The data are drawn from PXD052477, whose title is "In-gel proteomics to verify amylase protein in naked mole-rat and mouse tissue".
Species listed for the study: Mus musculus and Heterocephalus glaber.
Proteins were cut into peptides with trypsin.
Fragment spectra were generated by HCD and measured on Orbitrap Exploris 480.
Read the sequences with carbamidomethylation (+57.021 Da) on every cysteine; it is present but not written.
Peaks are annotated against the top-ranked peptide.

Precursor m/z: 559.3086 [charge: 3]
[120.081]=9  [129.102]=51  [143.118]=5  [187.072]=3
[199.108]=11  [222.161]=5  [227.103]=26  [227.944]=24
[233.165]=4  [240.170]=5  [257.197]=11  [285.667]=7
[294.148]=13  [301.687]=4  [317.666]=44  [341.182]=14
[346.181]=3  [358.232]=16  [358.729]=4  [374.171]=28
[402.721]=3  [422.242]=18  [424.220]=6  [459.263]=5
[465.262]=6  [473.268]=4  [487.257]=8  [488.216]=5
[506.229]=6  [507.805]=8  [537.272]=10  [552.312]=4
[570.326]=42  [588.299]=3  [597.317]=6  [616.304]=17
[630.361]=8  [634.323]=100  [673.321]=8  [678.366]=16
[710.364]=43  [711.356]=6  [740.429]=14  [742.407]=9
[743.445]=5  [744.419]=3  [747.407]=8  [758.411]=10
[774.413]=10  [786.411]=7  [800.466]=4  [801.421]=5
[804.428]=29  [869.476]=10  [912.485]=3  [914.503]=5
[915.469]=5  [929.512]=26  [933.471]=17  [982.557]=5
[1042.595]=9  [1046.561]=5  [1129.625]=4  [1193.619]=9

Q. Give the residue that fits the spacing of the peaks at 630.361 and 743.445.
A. A residue mass of 113.084, that of leucine or isoleucine (L/I), matches the observed gap of 113.084.

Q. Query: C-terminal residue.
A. Lysine, i.e. K.

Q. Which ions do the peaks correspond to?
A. 120.081 (imm F), 129.102 (b2^2), 187.072 (internal EG), 199.108 (internal PE-CO), 227.103 (internal PE), 240.170 (b2-NH3), 257.197 (b2), 285.667 (y5-CH4SO^2), 294.148 (y2), 317.666 (y5^2), 341.182 (internal PDK), 374.171 (internal PEF), 402.721 (y7^2), 422.242 (y3), 465.262 (b8^2), 487.257 (internal PEFL), 488.216 (internal PDKM(ox)), 537.272 (y4), 570.326 (b10^2), 597.317 (y10^2), 630.361 (b5), 634.323 (y5), 673.321 (internal PEFLEG), 678.366 (y12-CH4SO^2), 710.364 (y12^2), 740.429 (y7-CH4SO), 742.407 (y13-CH4SO^2), 743.445 (b6), 747.407 (y6), 774.413 (y13^2), 786.411 (y7-H2O), 804.428 (y7), 869.476 (y8-CH4SO), 912.485 (b8-NH3), 915.469 (y8-H2O), 929.512 (b8), 933.471 (y8), 982.557 (y9-CH4SO), 1042.595 (b9), 1046.561 (y9), 1129.625 (y10-CH4SO), 1193.619 (y10)

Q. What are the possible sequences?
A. {"KKPEFLEGLPDKM(ox)K": "99%"}

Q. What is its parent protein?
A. Glutathione S-transferase (LOC101705794, A0AAX6PK27, Heterocephalus glaber), residues 125 to 138; the same sequence is also encoded elsewhere (other genes: 4).

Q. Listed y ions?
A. y2, y3, y4, y5, y6, y7, y8, y9, y10, y12 and y13.

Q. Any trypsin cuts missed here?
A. Number missed: 2, directly after K1 and K12.

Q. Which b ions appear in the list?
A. b2, b5, b6, b8, b9 and b10.